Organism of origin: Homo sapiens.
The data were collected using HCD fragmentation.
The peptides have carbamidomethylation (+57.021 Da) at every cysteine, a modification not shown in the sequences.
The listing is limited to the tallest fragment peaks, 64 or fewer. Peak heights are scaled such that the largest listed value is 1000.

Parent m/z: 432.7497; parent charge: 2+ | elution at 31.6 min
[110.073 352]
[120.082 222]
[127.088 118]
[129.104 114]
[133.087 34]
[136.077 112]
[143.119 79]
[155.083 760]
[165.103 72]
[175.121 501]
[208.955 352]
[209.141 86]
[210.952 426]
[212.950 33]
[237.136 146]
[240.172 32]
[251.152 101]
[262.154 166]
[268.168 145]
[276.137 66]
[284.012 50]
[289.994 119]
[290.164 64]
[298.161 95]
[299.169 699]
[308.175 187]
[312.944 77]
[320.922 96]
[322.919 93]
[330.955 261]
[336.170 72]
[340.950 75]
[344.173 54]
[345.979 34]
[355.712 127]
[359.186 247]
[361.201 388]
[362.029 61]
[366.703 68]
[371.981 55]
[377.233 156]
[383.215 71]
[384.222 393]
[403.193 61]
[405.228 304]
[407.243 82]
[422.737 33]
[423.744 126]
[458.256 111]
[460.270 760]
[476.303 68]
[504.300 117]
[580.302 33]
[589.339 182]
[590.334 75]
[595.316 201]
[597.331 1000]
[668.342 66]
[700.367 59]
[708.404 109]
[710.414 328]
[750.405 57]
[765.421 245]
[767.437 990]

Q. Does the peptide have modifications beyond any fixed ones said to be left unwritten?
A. No reportable modification.

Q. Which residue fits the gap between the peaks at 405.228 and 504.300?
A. Measured gap 99.072 versus residue mass 99.068: a match to valine (V).

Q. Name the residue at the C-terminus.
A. Arginine (R).

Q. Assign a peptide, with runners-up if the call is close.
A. PGLHVWR (0.99)

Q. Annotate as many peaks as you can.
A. immonium H at 110.073; a2 at 127.088; b2 at 155.083; y1 at 175.121; int(HV-CO) at 209.141; int(HV) at 237.136; a3 at 240.172; int(LH) at 251.152; b3 at 268.168; y4(2+) at 299.169; int(GLH) at 308.175; y2-NH3 at 344.173; y5(2+) at 355.712; y2 at 361.201; a4 at 377.233; y6(2+) at 384.222; b4 at 405.228; int(GLHV) at 407.243; p-H2O(2+) at 423.744; y3 at 460.270; a5 at 476.303; b5 at 504.300; y4-NH3 at 580.302; y4 at 597.331; y5 at 710.414; y6-NH3 at 750.405; y6 at 767.437

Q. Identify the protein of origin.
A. Macrophage-capping protein (CAPG, P40121), residues 19 to 25.

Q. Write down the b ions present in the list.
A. b2, b3, b4 and b5.

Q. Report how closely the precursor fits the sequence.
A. The calculated m/z equals 432.7456; accordingly, the error equals +9.5 ppm.

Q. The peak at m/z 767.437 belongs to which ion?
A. m/z: 767.437 | Ion: y6 | Description: the last 6 residues (GLHVWR), charge 1+